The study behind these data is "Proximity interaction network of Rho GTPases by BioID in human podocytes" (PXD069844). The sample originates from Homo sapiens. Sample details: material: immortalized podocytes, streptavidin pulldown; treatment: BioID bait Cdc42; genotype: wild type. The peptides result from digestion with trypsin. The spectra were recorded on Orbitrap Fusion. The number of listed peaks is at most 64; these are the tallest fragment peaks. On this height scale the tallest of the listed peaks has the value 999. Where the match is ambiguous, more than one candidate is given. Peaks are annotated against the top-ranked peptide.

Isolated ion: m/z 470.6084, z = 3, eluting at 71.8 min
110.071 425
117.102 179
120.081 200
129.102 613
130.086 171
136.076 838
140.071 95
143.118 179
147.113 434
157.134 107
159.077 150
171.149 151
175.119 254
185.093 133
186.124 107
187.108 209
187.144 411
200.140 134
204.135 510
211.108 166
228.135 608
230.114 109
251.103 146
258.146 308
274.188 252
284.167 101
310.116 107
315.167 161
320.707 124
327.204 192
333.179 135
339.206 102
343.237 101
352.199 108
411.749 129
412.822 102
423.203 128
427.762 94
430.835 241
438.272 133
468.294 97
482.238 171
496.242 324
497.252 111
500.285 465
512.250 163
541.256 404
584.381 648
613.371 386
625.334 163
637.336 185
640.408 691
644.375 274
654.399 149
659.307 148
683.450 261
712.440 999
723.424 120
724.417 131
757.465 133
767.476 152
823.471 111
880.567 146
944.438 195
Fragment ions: imm H at 110.071 | y1-H2O at 129.102 | y1-NH3 at 130.086 | y1 at 147.113 | b2 at 230.114 | y2 at 284.167 | y4 at 468.294 | b5-H2O at 512.250 | b6-H2O at 625.334 | y5 at 654.399 | y6 at 767.476 | y7 at 880.567
Best hit: QTATQLLK(+58.01)LAHK
Match probability: 0.40
Runners-up: none
Measured neutral mass: 1408.803 Da